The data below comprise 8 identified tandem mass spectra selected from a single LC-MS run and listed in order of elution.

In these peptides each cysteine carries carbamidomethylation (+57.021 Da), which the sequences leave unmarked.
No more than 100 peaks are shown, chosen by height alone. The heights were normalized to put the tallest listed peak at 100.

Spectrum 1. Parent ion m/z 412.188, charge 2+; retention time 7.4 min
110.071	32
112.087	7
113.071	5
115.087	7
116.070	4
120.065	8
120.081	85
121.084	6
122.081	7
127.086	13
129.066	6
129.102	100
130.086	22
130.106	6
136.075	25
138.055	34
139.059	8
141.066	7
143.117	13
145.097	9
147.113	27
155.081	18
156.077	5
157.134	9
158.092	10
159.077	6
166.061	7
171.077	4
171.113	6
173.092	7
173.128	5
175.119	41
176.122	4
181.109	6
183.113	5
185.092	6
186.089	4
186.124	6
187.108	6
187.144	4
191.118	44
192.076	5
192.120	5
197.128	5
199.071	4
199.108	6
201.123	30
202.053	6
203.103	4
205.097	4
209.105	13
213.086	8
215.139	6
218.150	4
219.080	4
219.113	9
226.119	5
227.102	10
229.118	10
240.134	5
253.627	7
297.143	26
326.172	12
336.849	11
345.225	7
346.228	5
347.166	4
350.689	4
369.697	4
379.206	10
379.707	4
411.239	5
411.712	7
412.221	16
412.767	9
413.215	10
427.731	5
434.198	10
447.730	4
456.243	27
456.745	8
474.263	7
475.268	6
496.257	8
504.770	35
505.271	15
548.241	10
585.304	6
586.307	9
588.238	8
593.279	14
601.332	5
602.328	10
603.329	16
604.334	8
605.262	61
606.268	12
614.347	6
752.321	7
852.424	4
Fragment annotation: 175.119 y1 +R, 347.166 y3 +GD, 434.198 y4 +S, 548.241 y5 +N, 605.262 y6 +G, 219.113 b2 +AF, 158.092 y1-NH3, 588.238 y6-NH3, 191.118 a2, 112.087 imm R-NH3, 120.081 imm F, 121.084 imm F isotope, 176.122 y1 isotope, 192.120 a2 isotope, 606.268 y6 isotope
Leading candidate: AFGNSGDR 0.99
Modifications: none; Formula: C33H50N12O13; Matched intensity: 26%

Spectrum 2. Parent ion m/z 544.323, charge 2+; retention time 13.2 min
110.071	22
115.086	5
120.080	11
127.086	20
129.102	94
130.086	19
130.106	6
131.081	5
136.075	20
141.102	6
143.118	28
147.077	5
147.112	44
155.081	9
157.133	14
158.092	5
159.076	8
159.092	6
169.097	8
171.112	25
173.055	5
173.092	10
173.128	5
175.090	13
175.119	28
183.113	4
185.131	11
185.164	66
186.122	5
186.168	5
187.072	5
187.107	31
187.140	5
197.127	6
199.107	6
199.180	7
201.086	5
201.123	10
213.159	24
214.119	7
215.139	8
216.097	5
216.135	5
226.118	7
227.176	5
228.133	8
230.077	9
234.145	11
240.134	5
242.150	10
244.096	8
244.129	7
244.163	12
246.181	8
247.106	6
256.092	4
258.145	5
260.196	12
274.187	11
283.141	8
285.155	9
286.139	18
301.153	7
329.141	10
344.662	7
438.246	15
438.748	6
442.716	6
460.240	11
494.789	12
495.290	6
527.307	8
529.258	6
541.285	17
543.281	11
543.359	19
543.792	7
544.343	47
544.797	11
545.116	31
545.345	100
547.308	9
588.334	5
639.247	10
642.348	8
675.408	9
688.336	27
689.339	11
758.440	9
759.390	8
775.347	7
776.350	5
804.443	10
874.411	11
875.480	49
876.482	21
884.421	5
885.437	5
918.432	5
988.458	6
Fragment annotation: 147.112 y1 +K, 234.145 y2 +S, 547.308 y5 +AEL, 675.408 y6 +K, 804.443 y7 +E, 875.480 y8 +A, 438.246 y8 2+, 494.789 y9 2+ +I, 213.159 b2 +VI, 129.102 y1-H2O, 130.086 y1-NH3, 216.135 y2-H2O, 185.164 a2, 130.106 y1-H2O isotope, 186.168 a2 isotope, 438.748 y8 2+ isotope, 495.290 y9 2+ isotope, 876.482 y8 isotope
Leading candidate: VIAEKAELSK 0.99
Modifications: none; Formula: C48H86N12O16; Matched intensity: 30%

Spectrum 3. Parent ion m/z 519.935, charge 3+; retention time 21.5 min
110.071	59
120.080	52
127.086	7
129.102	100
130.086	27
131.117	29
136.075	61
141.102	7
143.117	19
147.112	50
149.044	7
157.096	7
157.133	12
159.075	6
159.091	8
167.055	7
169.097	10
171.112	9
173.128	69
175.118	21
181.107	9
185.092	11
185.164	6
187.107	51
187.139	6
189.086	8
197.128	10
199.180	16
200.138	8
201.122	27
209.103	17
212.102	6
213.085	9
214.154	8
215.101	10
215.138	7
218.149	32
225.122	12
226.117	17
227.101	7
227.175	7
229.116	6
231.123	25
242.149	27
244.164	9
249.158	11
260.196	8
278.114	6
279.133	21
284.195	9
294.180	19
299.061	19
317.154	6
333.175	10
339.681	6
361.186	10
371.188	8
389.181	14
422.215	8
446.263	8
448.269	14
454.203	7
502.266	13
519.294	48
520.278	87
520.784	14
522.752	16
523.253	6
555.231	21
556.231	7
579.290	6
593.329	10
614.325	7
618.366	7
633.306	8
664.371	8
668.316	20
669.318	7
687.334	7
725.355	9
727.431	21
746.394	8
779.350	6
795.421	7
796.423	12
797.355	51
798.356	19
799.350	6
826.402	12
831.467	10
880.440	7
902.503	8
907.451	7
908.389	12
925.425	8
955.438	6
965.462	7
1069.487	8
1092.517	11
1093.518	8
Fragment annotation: 147.112 y1 +K, 218.149 y2 +A, 333.175 y3 +D, 446.263 y4 +I, 593.329 y5 +F, 664.371 y6 +A, 880.440 y8 +SE, 1092.517 y10 +PD, 201.122 b2 +SI, 339.681 b6 2+, 965.462 b9 +SEA, 129.102 y1-H2O, 130.086 y1-NH3, 200.138 y2-H2O, 448.269 b4-H2O, 173.128 a2, 110.071 imm H, 120.080 imm F, 1093.518 y10 isotope
Leading candidate: SIKHPDSEAFIDAK 0.99
Modifications: none; Formula: C69H108N18O23; Matched intensity: 31%

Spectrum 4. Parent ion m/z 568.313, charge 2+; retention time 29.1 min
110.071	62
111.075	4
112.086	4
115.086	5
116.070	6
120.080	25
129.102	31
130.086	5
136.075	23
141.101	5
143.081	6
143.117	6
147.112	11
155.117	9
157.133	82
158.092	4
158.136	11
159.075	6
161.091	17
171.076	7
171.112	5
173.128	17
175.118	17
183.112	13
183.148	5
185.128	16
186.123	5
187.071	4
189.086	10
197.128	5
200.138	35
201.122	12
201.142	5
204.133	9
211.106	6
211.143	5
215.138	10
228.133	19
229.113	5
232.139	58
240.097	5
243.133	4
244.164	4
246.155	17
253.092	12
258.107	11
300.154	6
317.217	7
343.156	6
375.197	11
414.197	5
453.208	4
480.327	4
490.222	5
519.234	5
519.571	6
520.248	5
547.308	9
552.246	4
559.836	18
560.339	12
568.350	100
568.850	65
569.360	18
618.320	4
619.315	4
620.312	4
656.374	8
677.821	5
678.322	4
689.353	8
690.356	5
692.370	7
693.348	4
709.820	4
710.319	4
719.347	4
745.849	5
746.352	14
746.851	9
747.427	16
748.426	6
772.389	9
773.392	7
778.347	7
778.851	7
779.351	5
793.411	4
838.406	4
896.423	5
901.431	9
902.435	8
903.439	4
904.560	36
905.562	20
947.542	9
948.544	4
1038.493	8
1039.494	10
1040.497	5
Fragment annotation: 147.112 y1 +K, 204.133 y2 +G, 317.217 y3 +I, 547.308 y5 +TE, 747.427 y7 +SI, 947.542 y9 +SL, 189.086 b2 +TS, 129.102 y1-H2O, 130.086 y1-NH3, 186.123 y2-H2O, 171.076 b2-H2O, 258.107 b3-H2O, 161.091 a2, 748.426 y7 isotope, 948.544 y9 isotope
Leading candidate: TSSLSITEIGK 0.90
Modifications: none; Formula: C48H86N12O19; Matched intensity: 13%

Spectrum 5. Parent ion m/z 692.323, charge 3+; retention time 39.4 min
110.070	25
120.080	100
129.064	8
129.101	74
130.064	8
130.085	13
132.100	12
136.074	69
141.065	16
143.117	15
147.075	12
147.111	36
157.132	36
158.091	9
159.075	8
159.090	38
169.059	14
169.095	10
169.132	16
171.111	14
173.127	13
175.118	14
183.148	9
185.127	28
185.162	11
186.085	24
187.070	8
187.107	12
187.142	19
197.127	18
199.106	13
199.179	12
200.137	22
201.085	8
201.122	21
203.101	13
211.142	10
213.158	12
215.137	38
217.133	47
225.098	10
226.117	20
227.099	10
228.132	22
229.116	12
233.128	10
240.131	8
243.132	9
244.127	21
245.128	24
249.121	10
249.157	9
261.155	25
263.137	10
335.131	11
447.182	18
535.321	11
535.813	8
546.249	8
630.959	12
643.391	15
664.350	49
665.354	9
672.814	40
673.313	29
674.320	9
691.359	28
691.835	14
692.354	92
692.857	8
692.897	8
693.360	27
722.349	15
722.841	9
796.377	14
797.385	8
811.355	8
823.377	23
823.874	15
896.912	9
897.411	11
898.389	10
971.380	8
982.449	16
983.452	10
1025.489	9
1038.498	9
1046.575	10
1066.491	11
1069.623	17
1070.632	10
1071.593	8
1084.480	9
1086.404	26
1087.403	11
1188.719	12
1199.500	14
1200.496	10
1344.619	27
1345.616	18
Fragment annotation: 147.111 y1 +K, 261.155 y2 +N, 796.377 y7, 982.449 y8 +W, 1344.619 y12, 672.814 y12 2+, 722.349 y13 2+ +V, 823.377 y15 2+ +SD, 896.912 y16 2+ +F, 186.085 b2 +AN, 129.101 y1-H2O, 130.085 y1-NH3, 244.127 y2-NH3, 169.059 b2-NH3, 811.355 b8-NH3, 158.091 a2, 226.117 internal-PAG, 447.182 internal-PFSD, 546.249 internal-PFSDV, 110.070 imm H, 120.080 imm F, 136.074 imm Y, 159.090 imm W, 673.313 y12 2+ isotope, 797.385 y7 isotope, 823.874 y15 2+ isotope, 897.411 y16 2+ isotope, 983.452 y8 isotope, 1345.616 y12 isotope
Leading candidate: ANPFSDVPAGHWAYDSVNK 0.99
Modifications: none; Formula: C94H131N25O29; Matched intensity: 40%

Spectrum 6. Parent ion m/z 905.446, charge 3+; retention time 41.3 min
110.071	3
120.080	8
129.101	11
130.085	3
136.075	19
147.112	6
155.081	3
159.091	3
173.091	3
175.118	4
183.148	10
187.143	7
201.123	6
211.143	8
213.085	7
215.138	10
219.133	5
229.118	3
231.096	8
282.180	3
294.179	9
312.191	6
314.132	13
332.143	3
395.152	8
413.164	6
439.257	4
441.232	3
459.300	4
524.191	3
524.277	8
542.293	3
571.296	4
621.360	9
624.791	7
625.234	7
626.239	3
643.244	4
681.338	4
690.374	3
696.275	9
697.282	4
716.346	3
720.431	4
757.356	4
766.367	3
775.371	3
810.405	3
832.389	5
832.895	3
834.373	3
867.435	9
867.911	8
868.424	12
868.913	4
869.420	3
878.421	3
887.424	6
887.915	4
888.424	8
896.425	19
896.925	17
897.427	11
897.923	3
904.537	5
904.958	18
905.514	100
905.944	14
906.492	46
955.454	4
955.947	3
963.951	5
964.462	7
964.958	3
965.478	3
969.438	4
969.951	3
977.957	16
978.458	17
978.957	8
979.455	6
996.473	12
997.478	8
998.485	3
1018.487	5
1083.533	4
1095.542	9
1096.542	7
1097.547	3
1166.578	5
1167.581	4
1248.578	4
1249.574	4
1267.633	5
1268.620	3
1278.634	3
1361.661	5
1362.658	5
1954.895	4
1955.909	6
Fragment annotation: 219.133 y2 +LS, 201.123 b2 +IS, 834.373 b7, 1018.487 b9 +AL, 1248.578 b11 +TE, 624.791 b11 2+, 1361.661 b12 +L, 681.338 b12 2+, 775.371 b14 2+ +ST, 832.389 b15 2+ +N, 867.911 b16 2+ +A, 896.425 b17 2+ +G, 1954.895 b18 +Y, 977.957 b18 2+, 766.367 b14-H2O 2+, 887.424 b17-H2O 2+, 887.915 b17-NH3 2+, 969.438 b18-NH3 2+, 294.179 internal-PIT-H2O, 312.191 internal-PIT, 314.132 internal-TET-H2O, 332.143 internal-TET, 441.232 internal-PITE, 110.071 imm H, 136.075 imm Y, 832.895 b15 2+ isotope, 888.424 b17-NH3 2+ isotope, 896.925 b17 2+ isotope, 897.427 b17 2+ 2nd isotope, 897.923 b17 2+ 3rd isotope, 978.458 b18 2+ isotope, 978.957 b18 2+ 2nd isotope, 979.455 b18 2+ 3rd isotope, 1249.574 b11 isotope, 1362.658 b12 isotope, 1955.909 b18 isotope
Leading candidate: ISEETHHALTELSTNAGYPITETLS 0.99
Modifications: none; Formula: C117H184N30O44; Matched intensity: 34%

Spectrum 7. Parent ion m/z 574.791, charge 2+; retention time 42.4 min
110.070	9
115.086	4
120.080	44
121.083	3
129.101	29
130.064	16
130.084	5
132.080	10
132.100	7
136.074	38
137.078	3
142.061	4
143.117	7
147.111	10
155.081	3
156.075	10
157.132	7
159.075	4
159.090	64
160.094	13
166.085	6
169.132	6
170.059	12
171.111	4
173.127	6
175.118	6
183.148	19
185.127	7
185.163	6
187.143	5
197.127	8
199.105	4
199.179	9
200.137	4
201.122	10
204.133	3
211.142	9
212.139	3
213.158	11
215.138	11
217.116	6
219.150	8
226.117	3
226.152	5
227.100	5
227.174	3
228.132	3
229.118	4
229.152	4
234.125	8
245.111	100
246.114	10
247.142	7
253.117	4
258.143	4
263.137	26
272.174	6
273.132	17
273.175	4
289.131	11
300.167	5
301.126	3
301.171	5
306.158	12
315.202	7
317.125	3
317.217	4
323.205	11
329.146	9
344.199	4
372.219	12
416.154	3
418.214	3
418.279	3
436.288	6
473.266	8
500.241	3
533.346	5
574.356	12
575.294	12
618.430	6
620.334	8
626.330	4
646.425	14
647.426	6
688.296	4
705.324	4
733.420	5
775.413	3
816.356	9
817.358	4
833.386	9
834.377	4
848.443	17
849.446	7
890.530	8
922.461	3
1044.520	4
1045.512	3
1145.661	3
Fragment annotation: 147.111 y1 +K, 315.202 y3 +PA, 372.219 y4 +G, 473.266 y5 +T, 620.334 y6 +F, 733.420 y7 +L, 848.443 y8 +D, 301.126 b2 +NW, 416.154 b3 +D, 834.377 b7, 129.101 y1-H2O, 130.084 y1-NH3, 200.137 y2-H2O, 201.122 y2-NH3, 228.132 y5-H2O 2+, 816.356 b7-H2O, 273.132 a2, 226.117 internal-GPA, 120.080 imm F, 159.090 imm W, 121.083 imm F isotope, 160.094 imm W isotope, 817.358 b7-H2O isotope, 849.446 y8 isotope
Leading candidate: NWDLFTGPAK 0.95
Modifications: none; Formula: C54H77N13O15; Matched intensity: 31%

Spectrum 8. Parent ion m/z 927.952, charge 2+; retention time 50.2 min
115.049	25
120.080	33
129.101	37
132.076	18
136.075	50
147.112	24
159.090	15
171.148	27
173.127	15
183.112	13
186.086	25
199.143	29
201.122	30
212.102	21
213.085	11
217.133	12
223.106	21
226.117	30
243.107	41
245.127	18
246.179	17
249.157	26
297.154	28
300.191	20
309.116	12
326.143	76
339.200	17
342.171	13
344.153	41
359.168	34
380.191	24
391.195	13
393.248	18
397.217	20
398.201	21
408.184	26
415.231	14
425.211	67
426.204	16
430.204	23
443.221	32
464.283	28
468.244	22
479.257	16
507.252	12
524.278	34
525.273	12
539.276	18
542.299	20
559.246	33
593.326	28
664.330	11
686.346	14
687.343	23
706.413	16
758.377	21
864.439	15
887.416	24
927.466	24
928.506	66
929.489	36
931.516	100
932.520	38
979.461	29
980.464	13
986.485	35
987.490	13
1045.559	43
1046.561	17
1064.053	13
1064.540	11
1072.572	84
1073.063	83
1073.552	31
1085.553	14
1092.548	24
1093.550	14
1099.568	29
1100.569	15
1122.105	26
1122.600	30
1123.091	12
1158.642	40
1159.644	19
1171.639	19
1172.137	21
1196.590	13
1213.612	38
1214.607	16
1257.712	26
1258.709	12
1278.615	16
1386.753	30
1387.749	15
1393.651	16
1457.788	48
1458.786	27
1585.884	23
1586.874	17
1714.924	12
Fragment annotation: 864.439 y8, 979.461 y9 +D, 1092.548 y10 +I, 1278.615 y11 +W, 1393.651 y12 +D, 391.195 b3 +YIN, 559.246 b5-H2O, 249.157 a2, 136.075 imm Y, 159.090 imm W, 980.464 y9 isotope, 1093.550 y10 isotope
Leading candidate: YINADWIDSLTATSER 0.90
Modifications: none; Formula: C81H123N21O29; Matched intensity: 10%

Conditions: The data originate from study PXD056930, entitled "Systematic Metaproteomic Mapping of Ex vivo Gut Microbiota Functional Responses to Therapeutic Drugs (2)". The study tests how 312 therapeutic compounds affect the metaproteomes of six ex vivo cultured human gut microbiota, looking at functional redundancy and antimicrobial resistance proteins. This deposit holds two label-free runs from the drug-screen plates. Sample details: organism: human gut metagenome; material: feces (ex vivo cultured gut microbiota). The proteins underwent trypsin digestion. Mass spectrometer Orbitrap Exploris 480, fragmentation HCD.